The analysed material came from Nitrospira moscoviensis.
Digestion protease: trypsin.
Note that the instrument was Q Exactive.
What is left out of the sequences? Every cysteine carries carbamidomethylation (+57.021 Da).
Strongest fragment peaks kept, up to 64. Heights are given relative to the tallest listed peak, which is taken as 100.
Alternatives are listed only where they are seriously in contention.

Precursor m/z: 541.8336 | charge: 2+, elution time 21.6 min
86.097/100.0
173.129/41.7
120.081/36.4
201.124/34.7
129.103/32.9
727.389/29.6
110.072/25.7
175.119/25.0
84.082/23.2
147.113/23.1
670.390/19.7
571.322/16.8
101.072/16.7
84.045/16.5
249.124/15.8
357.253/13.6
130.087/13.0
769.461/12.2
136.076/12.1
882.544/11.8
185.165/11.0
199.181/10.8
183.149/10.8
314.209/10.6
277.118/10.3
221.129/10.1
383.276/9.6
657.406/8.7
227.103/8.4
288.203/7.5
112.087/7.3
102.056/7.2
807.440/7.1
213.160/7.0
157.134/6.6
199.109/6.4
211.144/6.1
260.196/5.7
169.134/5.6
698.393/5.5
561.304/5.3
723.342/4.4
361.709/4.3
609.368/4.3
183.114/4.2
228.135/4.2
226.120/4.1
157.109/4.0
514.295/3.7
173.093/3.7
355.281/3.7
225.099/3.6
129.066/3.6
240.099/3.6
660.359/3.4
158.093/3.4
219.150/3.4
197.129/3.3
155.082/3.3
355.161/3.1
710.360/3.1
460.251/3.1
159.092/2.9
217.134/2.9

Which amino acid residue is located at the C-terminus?
Arginine [R].

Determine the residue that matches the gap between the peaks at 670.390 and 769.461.
With a residue mass of 99.068, valine (V) matches the gap of 99.071.

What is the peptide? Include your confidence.
TVIVVGPELR, almost certain

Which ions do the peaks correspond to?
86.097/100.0 Imm-L/I
173.129/41.7 a2
120.081/36.4 ?
201.124/34.7 b2
129.103/32.9 ?
727.389/29.6 ?
110.072/25.7 ?
175.119/25.0 y1
84.082/23.2 ?
147.113/23.1 ?
670.390/19.7 y6
571.322/16.8 y5
101.072/16.7 ?
84.045/16.5 Imm-E-H2O
249.124/15.8 ?
357.253/13.6 ?
130.087/13.0 ?
769.461/12.2 y7
136.076/12.1 ?
882.544/11.8 y8
185.165/11.0 ?
199.181/10.8 ?
183.149/10.8 ?
314.209/10.6 b3
277.118/10.3 ?
221.129/10.1 ?
383.276/9.6 ?
657.406/8.7 ?
227.103/8.4 ?
288.203/7.5 y2
112.087/7.3 Imm-R-NH3
102.056/7.2 Imm-E
807.440/7.1 ?
213.160/7.0 ?
157.134/6.6 ?
199.109/6.4 ?
211.144/6.1 ?
260.196/5.7 ?
169.134/5.6 ?
698.393/5.5 ?
561.304/5.3 ?
723.342/4.4 ?
361.709/4.3 ?
609.368/4.3 ?
183.114/4.2 b2-H2O
228.135/4.2 ?
226.120/4.1 ?
157.109/4.0 y1-H2O
514.295/3.7 y4
173.093/3.7 ?
355.281/3.7 ?
225.099/3.6 ?
129.066/3.6 ?
240.099/3.6 ?
660.359/3.4 ?
158.093/3.4 y1-NH3
219.150/3.4 ?
197.129/3.3 ?
155.082/3.3 ?
355.161/3.1 ?
710.360/3.1 ?
460.251/3.1 ?
159.092/2.9 ?
217.134/2.9 ?

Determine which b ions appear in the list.
b2 and b3.